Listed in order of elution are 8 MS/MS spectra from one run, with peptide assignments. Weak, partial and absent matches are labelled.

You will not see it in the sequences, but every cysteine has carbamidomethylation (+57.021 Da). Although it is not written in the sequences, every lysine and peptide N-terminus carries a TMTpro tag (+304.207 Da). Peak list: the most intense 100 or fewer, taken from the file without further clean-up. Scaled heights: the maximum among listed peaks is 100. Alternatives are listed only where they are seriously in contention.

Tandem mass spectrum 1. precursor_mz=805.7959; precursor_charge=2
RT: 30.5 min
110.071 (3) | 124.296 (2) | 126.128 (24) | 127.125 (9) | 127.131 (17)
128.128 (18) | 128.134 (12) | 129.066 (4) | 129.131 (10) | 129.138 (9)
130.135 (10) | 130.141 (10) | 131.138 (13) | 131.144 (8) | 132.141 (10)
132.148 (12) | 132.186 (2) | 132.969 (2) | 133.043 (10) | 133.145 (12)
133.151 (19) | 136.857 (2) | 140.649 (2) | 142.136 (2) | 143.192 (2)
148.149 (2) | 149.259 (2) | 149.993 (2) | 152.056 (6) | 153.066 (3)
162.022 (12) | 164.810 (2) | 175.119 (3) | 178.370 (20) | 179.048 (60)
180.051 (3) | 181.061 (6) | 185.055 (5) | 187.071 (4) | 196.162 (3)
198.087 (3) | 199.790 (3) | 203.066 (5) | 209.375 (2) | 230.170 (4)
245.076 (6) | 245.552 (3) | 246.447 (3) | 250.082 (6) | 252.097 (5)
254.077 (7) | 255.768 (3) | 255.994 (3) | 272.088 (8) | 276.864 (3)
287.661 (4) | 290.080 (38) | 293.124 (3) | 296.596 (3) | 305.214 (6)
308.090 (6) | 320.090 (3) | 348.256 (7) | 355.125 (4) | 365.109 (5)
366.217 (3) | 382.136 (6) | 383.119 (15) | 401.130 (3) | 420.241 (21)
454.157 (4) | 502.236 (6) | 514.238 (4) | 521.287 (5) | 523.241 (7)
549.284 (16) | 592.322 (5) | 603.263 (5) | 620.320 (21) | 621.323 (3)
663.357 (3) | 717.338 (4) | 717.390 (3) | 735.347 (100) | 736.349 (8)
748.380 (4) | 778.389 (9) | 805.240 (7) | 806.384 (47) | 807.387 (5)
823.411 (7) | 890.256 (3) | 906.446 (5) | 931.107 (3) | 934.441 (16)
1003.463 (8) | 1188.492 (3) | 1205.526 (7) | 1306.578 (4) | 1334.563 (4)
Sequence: DEADAQS[+79.9663]SDEC (confidence 0.85) or DEADAQSS[+79.9663]DEC (confidence 0.15)
Too few site-determining ions to place the modification firmly.
Modified residues: phosphorylation on S7 | Measured neutral mass: 1609.577 Da
Assignments (first sequence): 126.13 reporter; 127.13 reporter; 127.13 reporter; 128.13 reporter; 128.13 reporter; 129.13 reporter; 129.14 reporter; 130.14 reporter; 130.14 reporter; 131.14 reporter; 131.14 reporter; 132.14 reporter; 132.15 reporter; 133.04 Imm-C(cam); 133.15 reporter; 133.15 reporter; 179.05 y1; 180.05 y1+i; 185.06 int SD-H2O; 187.07 int AD; 203.07 int SD; 245.08 int DE; 290.08 y2-H2O; 305.21 intact tag; 308.09 y2; 420.24 b1; 521.29 a2; 549.28 b2; 592.32 a3; 620.32 b3; 621.32 b3+i; 717.34 b4-H2O; 735.35 b4; 736.35 b4+i; 906.45 a6; 934.44 b6; 1003.46 b7-H3PO4; 1205.53 b9-H3PO4; 1334.56 b10-H3PO4

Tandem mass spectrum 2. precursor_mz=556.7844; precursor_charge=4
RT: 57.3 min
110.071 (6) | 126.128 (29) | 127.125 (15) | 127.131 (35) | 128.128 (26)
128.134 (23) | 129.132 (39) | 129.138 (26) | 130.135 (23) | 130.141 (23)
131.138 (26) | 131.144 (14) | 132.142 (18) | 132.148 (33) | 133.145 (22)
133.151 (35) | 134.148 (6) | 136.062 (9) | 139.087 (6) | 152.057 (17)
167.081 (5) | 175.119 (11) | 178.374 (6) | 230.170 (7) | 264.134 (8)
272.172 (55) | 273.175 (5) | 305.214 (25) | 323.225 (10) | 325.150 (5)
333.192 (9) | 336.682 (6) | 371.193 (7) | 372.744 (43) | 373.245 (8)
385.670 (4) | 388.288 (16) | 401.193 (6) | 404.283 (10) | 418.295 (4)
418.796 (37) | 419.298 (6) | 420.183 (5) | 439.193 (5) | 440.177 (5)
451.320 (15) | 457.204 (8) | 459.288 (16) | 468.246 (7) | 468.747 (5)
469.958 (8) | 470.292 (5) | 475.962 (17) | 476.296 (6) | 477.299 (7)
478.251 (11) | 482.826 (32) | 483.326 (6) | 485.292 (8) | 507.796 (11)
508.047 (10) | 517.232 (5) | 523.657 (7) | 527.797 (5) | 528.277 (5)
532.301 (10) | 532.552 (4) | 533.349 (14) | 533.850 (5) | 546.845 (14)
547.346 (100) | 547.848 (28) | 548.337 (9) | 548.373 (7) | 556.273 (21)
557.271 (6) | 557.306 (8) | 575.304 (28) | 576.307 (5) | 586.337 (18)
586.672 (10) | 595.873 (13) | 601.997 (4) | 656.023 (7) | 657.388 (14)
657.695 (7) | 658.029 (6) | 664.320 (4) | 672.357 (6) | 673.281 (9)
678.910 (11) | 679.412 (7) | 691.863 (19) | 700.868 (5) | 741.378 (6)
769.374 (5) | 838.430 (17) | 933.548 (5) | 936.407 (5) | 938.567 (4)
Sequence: VKQEPPS[+79.9663]PPHS[+79.9663]PR (confidence 0.99)
Modified residues: phosphorylation on S7 and phosphorylation on S11 | Measured neutral mass: 2223.108 Da
Assignments: 110.07 Imm-H; 126.13 reporter; 127.13 reporter; 127.13 reporter; 128.13 reporter; 128.13 reporter; 129.13 reporter; 129.14 reporter; 130.14 reporter; 130.14 reporter; 131.14 reporter; 131.14 reporter; 132.14 reporter; 132.15 reporter; 133.15 reporter; 133.15 reporter; 134.15 reporter; 175.12 y1; 272.17 y2; 273.18 y2+i; 305.21 intact tag; 336.68 y6-H3PO4²⁺; 385.67 y6²⁺; 404.28 b1; 418.80 b2²⁺; 419.30 b2²⁺+i; 420.18 y7-H3PO4²⁺; 478.25 y4-H3PO4; 482.83 b3²⁺; 483.33 b3²⁺+i; 517.23 y9-H3PO4²⁺; 547.35 b4²⁺; 547.85 b4²⁺+i; 575.30 y5-H3PO4; 576.31 y5-H3PO4+i; 595.87 b5²⁺; 672.36 y6-H3PO4; 673.28 y5; 678.91 b7-H3PO4²⁺; 679.41 b7-H3PO4²⁺+i; 936.41 y8-H3PO4

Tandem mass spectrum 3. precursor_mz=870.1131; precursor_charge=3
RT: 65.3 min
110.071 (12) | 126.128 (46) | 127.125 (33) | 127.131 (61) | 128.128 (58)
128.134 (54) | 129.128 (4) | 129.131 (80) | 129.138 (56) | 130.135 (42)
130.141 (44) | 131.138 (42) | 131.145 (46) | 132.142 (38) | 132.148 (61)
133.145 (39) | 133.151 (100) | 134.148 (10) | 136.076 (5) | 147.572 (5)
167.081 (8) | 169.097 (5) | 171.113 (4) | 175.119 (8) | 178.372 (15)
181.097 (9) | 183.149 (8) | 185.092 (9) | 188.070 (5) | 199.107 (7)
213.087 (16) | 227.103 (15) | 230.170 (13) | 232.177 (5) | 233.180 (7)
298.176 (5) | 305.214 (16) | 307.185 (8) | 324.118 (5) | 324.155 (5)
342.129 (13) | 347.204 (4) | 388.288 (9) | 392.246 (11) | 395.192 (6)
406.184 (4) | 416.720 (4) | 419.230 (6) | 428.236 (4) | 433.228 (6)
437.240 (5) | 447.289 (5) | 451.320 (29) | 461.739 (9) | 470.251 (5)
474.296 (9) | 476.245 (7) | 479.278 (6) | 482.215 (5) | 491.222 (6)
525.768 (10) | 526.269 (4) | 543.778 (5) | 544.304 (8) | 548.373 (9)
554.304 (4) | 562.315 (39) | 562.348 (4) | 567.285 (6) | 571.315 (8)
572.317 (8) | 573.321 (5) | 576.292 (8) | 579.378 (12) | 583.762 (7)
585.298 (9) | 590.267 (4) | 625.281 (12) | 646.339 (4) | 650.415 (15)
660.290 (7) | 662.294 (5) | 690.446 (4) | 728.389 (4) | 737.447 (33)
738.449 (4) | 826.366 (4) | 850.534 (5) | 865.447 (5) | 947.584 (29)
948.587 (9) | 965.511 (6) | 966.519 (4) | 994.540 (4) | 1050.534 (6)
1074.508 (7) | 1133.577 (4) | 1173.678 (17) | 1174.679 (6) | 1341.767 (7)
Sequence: SST[+79.9663]PSHGQTPAPEPISAQK (confidence 0.95)
Modified residues: phosphorylation on T3 | Measured neutral mass: 2607.317 Da
Assignments: 110.07 Imm-H; 126.13 reporter; 127.13 reporter; 127.13 reporter; 128.13 reporter; 128.13 reporter; 129.13 reporter; 129.13 reporter; 129.14 reporter; 130.14 reporter; 130.14 reporter; 131.14 reporter; 131.15 reporter; 132.14 reporter; 132.15 reporter; 133.15 reporter; 133.15 reporter; 134.15 reporter; 298.18 int PIS; 305.21 intact tag; 324.16 int PEP; 392.25 b1; 395.19 int PAPE; 437.24 int PEPI; 451.32 y1; 474.30 y6²⁺; 479.28 b2; 482.22 b6-H2O²⁺; 491.22 b6²⁺; 562.32 b3-H3PO4; 562.35 y2-NH3; 579.38 y2; 583.76 b8²⁺; 585.30 b9-H3PO4²⁺; 625.28 b9-H2O²⁺; 650.42 y3; 660.29 b3; 737.45 y4; 738.45 y4+i; 826.37 b5-H2O; 850.53 y5; 947.58 y6; 948.59 y6+i; 1173.68 y8; 1174.68 y8+i; 1341.77 y10

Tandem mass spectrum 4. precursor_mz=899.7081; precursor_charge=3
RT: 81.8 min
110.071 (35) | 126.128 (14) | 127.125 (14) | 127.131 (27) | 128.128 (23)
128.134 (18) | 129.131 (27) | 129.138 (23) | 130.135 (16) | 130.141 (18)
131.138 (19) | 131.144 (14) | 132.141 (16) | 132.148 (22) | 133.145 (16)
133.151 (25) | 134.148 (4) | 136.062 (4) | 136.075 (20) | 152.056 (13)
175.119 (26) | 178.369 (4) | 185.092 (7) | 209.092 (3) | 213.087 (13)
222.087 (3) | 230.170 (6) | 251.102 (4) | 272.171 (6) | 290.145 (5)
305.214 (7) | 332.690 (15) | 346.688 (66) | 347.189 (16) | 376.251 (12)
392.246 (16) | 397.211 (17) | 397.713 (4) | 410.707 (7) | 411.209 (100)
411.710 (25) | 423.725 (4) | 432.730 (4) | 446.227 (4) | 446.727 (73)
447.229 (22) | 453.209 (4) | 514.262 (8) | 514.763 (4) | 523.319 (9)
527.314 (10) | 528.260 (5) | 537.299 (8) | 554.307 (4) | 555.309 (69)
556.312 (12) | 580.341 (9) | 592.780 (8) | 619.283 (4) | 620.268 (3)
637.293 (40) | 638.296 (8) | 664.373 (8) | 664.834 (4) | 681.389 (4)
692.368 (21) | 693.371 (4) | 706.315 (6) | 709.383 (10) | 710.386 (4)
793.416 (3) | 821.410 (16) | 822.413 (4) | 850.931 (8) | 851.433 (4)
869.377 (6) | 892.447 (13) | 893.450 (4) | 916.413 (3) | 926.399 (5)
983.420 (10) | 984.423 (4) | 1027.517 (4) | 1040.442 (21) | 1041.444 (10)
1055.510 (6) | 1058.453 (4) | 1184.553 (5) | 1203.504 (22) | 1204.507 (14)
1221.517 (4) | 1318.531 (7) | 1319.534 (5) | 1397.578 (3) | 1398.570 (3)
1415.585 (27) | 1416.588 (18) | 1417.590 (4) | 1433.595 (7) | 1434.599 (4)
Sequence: SYHEAYEPDYGGGYS[+79.9663]PSYDR (confidence 0.99)
Modified residues: phosphorylation on S15 | Measured neutral mass: 2696.102 Da
Assignments: 110.07 Imm-H; 126.13 reporter; 127.13 reporter; 127.13 reporter; 128.13 reporter; 128.13 reporter; 129.13 reporter; 129.14 reporter; 130.14 reporter; 130.14 reporter; 131.14 reporter; 131.14 reporter; 132.14 reporter; 132.15 reporter; 133.15 reporter; 133.15 reporter; 134.15 reporter; 136.08 Imm-Y; 175.12 y1; 185.09 int PS; 213.09 int PD; 251.10 int SY; 290.15 y2; 305.21 intact tag; 346.69 b3²⁺; 347.19 b3²⁺+i; 392.25 b1; 411.21 b4²⁺; 411.71 b4²⁺+i; 446.73 b5²⁺; 447.23 b5²⁺+i; 453.21 y3; 527.31 a2; 528.26 b6²⁺; 537.30 b2-H2O; 555.31 b2; 556.31 b2+i; 592.78 b7²⁺; 619.28 y5-H2O; 620.27 y5-NH3; 637.29 y5; 638.30 y5+i; 664.37 a3; 692.37 b3; 693.37 b3+i; 706.32 y6-H3PO4; 793.42 a4; 821.41 b4; 822.41 b4+i; 869.38 y7-H3PO4; 892.45 b5; 893.45 b5+i; 926.40 y8-H3PO4; 983.42 y9-H3PO4; 984.42 y9-H3PO4+i; 1027.52 a6; 1040.44 y10-H3PO4; 1041.44 y10-H3PO4+i; 1055.51 b6; 1184.55 b7; 1203.50 y11-H3PO4; 1204.51 y11-H3PO4+i; 1318.53 y12-H3PO4; 1319.53 y12-H3PO4+i; 1415.59 y13-H3PO4; 1416.59 y13-H3PO4+i; 1417.59 y13-H3PO4+2i

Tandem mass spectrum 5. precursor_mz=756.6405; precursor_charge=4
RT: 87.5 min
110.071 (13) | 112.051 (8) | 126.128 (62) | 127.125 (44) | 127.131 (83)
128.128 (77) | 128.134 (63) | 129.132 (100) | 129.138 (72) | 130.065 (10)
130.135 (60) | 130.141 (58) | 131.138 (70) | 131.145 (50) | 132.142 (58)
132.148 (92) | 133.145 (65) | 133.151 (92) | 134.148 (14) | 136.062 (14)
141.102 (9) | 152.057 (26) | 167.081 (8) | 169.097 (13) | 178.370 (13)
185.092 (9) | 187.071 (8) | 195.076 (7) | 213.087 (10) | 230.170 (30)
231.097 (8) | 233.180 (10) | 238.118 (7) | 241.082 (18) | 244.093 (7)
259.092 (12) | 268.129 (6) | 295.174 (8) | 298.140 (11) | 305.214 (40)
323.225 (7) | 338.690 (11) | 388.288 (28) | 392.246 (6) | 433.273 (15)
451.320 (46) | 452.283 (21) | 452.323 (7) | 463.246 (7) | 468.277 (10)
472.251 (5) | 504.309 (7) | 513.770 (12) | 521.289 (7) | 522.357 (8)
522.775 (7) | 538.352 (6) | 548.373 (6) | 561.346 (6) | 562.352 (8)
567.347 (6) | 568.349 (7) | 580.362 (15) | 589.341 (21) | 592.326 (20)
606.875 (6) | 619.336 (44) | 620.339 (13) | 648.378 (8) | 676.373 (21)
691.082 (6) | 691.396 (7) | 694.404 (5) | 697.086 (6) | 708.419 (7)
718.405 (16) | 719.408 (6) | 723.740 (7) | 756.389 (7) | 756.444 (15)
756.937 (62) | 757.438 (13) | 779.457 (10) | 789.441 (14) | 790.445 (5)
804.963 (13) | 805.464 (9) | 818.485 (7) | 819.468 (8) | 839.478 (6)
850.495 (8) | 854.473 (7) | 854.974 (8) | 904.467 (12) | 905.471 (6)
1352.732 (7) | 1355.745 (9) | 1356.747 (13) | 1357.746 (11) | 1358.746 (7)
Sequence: FHSPSTTWS[+79.9663]PNKDAAQEK (confidence 0.95)
Modified residues: phosphorylation on S9 | Measured neutral mass: 3022.533 Da
Assignments: 110.07 Imm-H; 126.13 reporter; 127.13 reporter; 127.13 reporter; 128.13 reporter; 128.13 reporter; 129.13 reporter; 129.14 reporter; 130.14 reporter; 130.14 reporter; 131.14 reporter; 131.15 reporter; 132.14 reporter; 132.15 reporter; 133.15 reporter; 133.15 reporter; 134.15 reporter; 295.17 b2²⁺; 305.21 intact tag; 338.69 b3²⁺; 451.32 y1; 452.28 b1; 452.32 y1+i; 472.25 b6-H2O²⁺; 522.78 b7-H2O²⁺; 561.35 a2; 562.35 y2-H2O; 580.36 y2; 589.34 b2; 648.38 a3; 676.37 b3; 691.40 y3-NH3; 708.42 y3; 779.46 y4; 804.96 y9²⁺; 805.46 y9²⁺+i; 839.48 y10-H3PO4²⁺; 850.50 y5

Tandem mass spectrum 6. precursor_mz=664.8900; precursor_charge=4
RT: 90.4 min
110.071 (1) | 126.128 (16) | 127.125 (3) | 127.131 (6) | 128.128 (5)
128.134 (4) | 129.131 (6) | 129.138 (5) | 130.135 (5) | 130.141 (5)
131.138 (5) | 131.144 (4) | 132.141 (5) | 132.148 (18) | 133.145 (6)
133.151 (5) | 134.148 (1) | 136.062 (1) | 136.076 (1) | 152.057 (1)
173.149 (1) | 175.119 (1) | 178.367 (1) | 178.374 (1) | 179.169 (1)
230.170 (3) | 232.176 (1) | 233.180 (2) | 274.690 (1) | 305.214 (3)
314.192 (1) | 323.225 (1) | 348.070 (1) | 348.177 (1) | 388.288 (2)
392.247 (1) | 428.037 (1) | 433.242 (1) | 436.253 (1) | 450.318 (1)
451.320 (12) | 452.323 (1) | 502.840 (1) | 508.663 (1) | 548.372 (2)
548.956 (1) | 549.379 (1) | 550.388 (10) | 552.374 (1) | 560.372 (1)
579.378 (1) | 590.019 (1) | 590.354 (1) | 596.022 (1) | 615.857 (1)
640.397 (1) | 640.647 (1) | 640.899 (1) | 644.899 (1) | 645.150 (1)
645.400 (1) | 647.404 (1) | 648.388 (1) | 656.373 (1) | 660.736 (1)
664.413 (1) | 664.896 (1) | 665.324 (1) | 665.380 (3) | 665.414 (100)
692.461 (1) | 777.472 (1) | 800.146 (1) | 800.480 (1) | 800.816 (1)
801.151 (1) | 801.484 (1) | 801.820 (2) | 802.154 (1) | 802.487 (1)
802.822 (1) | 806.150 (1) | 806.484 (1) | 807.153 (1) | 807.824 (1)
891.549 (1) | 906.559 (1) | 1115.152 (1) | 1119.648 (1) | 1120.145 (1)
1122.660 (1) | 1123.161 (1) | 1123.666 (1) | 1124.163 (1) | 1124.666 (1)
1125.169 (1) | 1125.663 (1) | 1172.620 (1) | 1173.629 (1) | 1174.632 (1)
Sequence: GKS[+79.9663]LKDEDVLQK (confidence 0.99)
Modified residues: phosphorylation on S3 | Measured neutral mass: 2655.531 Da
Assignments: 126.13 reporter; 127.13 reporter; 127.13 reporter; 128.13 reporter; 128.13 reporter; 129.13 reporter; 129.14 reporter; 130.14 reporter; 130.14 reporter; 131.14 reporter; 131.14 reporter; 132.14 reporter; 132.15 reporter; 133.15 reporter; 133.15 reporter; 134.15 reporter; 305.21 intact tag; 451.32 y1; 452.32 y1+i; 579.38 y2; 640.40 prec-H3PO4⁴⁺; 640.65 prec-H3PO4⁴⁺+i; 640.90 prec-H3PO4⁴⁺+2i; 692.46 y3; 906.56 y5

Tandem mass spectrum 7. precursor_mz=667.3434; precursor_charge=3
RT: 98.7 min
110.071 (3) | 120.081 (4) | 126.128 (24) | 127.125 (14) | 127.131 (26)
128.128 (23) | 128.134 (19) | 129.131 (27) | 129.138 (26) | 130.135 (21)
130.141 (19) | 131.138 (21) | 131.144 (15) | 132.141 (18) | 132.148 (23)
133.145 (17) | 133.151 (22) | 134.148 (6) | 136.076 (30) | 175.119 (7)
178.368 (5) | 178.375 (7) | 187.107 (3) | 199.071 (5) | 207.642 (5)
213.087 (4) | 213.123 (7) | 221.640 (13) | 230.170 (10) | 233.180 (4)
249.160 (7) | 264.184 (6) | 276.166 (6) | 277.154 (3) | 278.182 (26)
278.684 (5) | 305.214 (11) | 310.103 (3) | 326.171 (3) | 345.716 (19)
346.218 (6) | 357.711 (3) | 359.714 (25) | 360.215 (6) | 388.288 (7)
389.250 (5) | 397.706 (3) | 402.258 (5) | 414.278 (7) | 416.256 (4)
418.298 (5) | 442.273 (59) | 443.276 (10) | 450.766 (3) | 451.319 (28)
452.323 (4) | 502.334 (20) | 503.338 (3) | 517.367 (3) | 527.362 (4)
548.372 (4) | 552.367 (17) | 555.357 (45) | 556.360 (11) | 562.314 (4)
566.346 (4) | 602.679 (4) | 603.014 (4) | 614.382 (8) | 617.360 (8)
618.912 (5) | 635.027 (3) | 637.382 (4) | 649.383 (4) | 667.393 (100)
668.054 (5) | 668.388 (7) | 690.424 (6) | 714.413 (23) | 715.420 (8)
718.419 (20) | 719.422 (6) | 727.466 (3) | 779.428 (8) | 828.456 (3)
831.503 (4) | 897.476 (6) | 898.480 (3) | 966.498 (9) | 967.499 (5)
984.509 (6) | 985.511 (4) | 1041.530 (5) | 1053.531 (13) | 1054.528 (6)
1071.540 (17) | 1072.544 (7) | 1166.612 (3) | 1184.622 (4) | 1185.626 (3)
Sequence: HLYISSS[+79.9663]NPDLITR (confidence 0.75) or HLYISS[+79.9663]SNPDLITR (confidence 0.20)
Too few site-determining ions to place the modification firmly.
Measured neutral mass: 1999.008 Da
Assignments (first sequence): 110.07 Imm-H; 126.13 reporter; 127.13 reporter; 127.13 reporter; 128.13 reporter; 128.13 reporter; 129.13 reporter; 129.14 reporter; 130.14 reporter; 130.14 reporter; 131.14 reporter; 131.14 reporter; 132.14 reporter; 132.15 reporter; 133.15 reporter; 133.15 reporter; 134.15 reporter; 136.08 Imm-Y; 175.12 y1; 213.09 int PD; 221.64 b1²⁺; 249.16 int LY-CO; 276.17 y2; 277.15 int LY; 278.18 b2²⁺; 278.68 b2²⁺+i; 305.21 intact tag; 326.17 int PDL; 357.71 y6²⁺; 359.71 b3²⁺; 360.22 b3²⁺+i; 389.25 y3; 414.28 a1; 416.26 b4²⁺; 442.27 b1; 443.28 b1+i; 450.77 b5-H2O²⁺; 502.33 y4; 503.34 y4+i; 527.36 a2; 555.36 b2; 556.36 b2+i; 617.36 y5; 690.42 a3; 714.41 y6; 715.42 y6+i; 718.42 b3; 719.42 b3+i; 828.46 y7; 831.50 b4; 897.48 y8-H3PO4; 898.48 y8-H3PO4+i; 984.51 y9-H3PO4; 985.51 y9-H3PO4+i; 1071.54 y10-H3PO4; 1072.54 y10-H3PO4+i; 1184.62 y11-H3PO4; 1185.63 y11-H3PO4+i

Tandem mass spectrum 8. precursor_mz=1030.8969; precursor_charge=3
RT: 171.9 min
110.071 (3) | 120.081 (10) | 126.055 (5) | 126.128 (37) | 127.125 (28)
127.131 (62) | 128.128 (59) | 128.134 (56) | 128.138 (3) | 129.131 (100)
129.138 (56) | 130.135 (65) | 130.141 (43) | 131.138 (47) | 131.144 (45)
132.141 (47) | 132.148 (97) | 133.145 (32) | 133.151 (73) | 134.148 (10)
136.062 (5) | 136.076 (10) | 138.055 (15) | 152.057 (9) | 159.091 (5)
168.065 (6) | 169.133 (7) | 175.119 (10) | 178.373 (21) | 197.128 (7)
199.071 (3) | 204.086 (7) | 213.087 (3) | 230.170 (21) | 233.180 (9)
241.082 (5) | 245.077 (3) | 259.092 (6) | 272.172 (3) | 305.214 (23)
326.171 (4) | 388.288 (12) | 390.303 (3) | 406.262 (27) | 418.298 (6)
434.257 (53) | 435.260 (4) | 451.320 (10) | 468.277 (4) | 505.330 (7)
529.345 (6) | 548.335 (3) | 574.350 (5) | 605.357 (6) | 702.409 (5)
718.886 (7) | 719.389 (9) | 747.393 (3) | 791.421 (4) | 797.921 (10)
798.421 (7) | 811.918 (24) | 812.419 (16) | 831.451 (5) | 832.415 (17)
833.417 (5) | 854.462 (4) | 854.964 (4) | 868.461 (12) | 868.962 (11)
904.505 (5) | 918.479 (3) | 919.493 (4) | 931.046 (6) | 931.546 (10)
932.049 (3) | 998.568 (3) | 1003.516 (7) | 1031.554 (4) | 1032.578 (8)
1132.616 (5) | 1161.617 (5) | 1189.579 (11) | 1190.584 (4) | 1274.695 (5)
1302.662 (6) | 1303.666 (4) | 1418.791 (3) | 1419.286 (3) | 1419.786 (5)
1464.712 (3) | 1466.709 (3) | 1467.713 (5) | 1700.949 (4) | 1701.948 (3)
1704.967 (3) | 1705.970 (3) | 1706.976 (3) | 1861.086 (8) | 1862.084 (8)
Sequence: TVS[+79.9663]QESLTPGKLEINFEQLLR (confidence 0.95)
Modified residues: phosphorylation on S3 | Measured neutral mass: 3089.669 Da
Assignments: 120.08 Imm-F; 126.13 reporter; 127.13 reporter; 127.13 reporter; 128.13 reporter; 128.13 reporter; 128.14 reporter; 129.13 reporter; 129.14 reporter; 130.14 reporter; 130.14 reporter; 131.14 reporter; 131.14 reporter; 132.14 reporter; 132.15 reporter; 133.15 reporter; 133.15 reporter; 134.15 reporter; 175.12 y1; 305.21 intact tag; 406.26 b1; 505.33 b2; 529.35 y4; 574.35 b3-H3PO4; 702.41 b4-H3PO4; 831.45 b5-H3PO4; 918.48 b6-H3PO4; 919.49 y7; 931.05 y13²⁺; 931.55 y13²⁺+i; 932.05 y13²⁺+2i; 1032.58 y8; 1132.62 b8-H3PO4; 1161.62 y9; 1274.70 y10; 1861.09 y13; 1862.08 y13+i

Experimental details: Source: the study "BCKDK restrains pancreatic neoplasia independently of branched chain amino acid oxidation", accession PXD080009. The specimen is from Mus musculus. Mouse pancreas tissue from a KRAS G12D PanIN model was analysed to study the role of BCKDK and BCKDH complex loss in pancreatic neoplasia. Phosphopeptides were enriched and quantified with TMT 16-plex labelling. Sample conditions: material: pancreas tissue; extract: phosphopeptide enrichment (Fe-NTA). Proteolysis was carried out with trypsin. Run on Orbitrap Fusion Lumos, fragmented with HCD.